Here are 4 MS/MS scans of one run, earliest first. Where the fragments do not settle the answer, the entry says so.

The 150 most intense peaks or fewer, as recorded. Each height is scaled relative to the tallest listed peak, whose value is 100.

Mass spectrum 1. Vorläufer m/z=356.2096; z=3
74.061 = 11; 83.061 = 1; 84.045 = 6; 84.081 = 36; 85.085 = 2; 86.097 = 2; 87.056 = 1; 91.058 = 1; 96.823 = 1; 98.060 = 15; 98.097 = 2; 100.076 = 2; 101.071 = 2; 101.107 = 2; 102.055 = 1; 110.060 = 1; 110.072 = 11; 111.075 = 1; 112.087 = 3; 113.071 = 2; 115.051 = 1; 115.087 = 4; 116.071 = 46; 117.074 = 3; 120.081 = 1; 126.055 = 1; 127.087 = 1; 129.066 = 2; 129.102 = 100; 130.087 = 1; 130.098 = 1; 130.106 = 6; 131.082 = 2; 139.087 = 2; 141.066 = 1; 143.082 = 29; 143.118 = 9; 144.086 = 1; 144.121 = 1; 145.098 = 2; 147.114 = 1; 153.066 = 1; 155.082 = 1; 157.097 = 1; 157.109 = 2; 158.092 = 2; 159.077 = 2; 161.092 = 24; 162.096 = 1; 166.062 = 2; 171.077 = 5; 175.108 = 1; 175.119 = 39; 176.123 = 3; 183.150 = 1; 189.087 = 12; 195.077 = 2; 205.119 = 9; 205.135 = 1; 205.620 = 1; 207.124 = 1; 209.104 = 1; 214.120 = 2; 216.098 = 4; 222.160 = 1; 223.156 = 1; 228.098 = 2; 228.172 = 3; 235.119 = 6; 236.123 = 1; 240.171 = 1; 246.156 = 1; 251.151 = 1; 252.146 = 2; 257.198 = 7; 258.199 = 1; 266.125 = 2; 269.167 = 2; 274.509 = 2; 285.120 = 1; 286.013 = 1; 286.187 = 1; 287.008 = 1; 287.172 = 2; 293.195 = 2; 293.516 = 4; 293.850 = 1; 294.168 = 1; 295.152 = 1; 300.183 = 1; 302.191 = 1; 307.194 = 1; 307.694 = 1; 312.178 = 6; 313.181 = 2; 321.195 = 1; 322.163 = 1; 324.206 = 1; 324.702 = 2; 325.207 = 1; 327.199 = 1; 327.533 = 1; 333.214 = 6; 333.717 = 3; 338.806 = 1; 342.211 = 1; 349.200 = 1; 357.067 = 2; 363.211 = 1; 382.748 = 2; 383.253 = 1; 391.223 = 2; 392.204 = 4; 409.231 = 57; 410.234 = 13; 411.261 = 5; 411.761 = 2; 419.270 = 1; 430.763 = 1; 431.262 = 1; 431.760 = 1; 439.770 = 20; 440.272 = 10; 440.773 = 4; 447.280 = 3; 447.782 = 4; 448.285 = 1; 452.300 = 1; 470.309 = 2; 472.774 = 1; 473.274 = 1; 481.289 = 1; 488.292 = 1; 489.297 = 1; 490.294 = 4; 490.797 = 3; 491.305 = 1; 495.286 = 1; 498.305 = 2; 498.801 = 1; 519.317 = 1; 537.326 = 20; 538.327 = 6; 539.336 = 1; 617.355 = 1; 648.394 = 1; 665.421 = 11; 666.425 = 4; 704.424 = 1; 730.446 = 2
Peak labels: none made
Possible sequences: no peptide assigned

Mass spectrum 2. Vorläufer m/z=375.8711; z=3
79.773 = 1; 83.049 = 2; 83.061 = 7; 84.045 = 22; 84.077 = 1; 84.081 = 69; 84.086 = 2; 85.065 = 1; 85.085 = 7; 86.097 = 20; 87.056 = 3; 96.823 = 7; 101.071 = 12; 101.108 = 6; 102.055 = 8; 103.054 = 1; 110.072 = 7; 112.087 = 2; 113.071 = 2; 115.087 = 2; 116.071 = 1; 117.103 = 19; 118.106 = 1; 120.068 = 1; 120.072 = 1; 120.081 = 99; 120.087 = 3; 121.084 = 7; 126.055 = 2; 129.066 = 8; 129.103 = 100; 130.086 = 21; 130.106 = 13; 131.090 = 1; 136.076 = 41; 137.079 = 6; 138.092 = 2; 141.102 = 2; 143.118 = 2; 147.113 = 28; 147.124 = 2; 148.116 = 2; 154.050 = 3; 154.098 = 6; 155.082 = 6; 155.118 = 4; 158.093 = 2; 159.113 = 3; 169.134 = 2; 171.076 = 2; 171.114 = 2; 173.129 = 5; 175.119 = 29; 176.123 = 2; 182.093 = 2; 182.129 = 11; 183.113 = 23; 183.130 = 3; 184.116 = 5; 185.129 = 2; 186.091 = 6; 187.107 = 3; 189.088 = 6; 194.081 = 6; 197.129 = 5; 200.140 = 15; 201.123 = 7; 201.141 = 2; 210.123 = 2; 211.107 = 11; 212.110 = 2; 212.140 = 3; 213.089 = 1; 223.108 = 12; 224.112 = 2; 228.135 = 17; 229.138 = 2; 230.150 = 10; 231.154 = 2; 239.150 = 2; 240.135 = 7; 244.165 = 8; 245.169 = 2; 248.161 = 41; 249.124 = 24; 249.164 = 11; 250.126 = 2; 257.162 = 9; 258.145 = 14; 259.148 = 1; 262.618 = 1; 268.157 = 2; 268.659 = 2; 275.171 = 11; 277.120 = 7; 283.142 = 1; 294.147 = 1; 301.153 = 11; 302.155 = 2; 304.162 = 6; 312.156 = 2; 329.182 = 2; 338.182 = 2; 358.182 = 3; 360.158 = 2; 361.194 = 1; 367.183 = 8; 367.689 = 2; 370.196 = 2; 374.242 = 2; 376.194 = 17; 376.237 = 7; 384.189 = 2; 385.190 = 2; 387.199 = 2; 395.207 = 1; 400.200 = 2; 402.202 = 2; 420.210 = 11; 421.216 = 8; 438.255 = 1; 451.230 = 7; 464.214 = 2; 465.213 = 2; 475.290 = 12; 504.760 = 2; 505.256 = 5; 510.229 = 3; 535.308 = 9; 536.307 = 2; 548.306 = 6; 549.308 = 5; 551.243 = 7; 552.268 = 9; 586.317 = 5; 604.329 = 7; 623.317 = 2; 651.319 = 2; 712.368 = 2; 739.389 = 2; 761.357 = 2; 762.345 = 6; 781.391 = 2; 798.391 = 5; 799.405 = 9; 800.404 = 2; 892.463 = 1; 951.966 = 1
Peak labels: none made
Possible sequences: no peptide assigned

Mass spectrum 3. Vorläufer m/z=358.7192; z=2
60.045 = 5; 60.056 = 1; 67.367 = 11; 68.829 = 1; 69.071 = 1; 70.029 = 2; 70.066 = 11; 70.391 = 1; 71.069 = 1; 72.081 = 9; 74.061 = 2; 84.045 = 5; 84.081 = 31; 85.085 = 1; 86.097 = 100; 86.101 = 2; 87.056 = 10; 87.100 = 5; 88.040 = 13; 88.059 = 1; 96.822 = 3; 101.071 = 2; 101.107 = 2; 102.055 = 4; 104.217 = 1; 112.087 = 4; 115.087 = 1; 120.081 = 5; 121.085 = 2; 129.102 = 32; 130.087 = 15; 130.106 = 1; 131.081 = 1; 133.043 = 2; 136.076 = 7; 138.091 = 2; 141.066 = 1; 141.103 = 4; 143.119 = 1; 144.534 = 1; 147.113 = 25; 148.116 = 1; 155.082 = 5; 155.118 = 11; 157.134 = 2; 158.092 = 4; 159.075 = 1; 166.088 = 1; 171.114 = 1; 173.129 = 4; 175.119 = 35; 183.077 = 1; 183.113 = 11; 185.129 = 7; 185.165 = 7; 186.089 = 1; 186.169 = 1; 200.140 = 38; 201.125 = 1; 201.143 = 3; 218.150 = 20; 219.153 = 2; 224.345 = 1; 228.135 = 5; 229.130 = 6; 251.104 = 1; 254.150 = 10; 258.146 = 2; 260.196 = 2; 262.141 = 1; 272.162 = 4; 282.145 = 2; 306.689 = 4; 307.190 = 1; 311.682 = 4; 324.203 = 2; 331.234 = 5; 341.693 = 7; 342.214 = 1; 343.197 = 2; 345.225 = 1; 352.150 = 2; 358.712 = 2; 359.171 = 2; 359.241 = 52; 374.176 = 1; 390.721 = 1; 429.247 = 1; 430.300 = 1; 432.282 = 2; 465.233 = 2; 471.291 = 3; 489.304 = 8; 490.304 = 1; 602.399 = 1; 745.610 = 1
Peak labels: y1 = 147.113; y2 = 218.150; y3 = 331.234; y4 = 432.282; y5 = 489.304; b2 = 228.135; y1-H2O = 129.102; y1-NH3 = 130.087; y2-NH3 = 201.125; y5-H2O = 471.291; a1 = 87.056; a2 = 200.140; internal GT-CO = 131.081; internal GT-H2O = 141.066; internal LG-CO = 143.119; internal IA-CO = 157.134; internal GT = 159.075; internal LG = 171.114; internal IA = 185.129; internal LGT-H2O = 254.150; internal LGT = 272.162; internal GTIA = 343.197; immonium T = 74.061; immonium K-NH3 = 84.081; immonium L/I = 86.097; immonium K = 101.107; immonium K-NH3 iso1 = 85.085; immonium L/I iso1 = 87.100; a1 iso1 = 88.059; y1-H2O iso1 = 130.106; y1 iso1 = 148.116; a2 iso1 = 201.143; y2 iso1 = 219.153; y5 iso1 = 490.304
Possible sequences:
#1 NLGTIAK [probable]
Calculated mass: 715.4228 Da

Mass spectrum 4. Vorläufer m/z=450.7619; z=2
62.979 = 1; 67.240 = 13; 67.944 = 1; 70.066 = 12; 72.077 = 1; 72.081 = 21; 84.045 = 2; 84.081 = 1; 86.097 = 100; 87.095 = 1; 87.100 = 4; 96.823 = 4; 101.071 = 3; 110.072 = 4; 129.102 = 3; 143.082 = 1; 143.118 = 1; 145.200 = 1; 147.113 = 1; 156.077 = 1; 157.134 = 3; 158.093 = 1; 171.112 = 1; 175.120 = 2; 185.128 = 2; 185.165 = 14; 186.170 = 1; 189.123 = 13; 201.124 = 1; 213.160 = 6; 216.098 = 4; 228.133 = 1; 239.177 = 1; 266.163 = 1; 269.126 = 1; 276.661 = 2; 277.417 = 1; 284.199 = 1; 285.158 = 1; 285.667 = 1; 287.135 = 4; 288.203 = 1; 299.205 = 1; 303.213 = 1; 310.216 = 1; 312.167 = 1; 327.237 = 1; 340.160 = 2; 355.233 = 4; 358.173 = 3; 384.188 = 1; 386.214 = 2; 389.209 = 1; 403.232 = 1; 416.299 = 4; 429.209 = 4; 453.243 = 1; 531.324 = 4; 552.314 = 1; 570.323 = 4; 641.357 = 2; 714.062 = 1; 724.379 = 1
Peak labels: y1 = 175.120; y2 = 288.203; b2 = 171.112; b3 = 284.199; b4 = 355.233; y1-NH3 = 158.093; a2 = 143.118; a4 = 327.237; internal LA-CO = 157.134; internal LA = 185.128; immonium E-H2O = 84.045; immonium L/I = 86.097; immonium L/I iso1 = 87.100
Possible sequences:
#1 IGLAEEIR [uncertain]

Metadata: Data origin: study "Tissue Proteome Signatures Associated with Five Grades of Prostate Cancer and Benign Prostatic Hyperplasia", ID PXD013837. Source organism: Homo sapiens. Experimental condition: material: prostate tissue; clinical group: benign prostatic hyperplasia. The protein sample was treated with trypsin for digestion. Fragmentation by HCD; spectra measured on Q Exactive.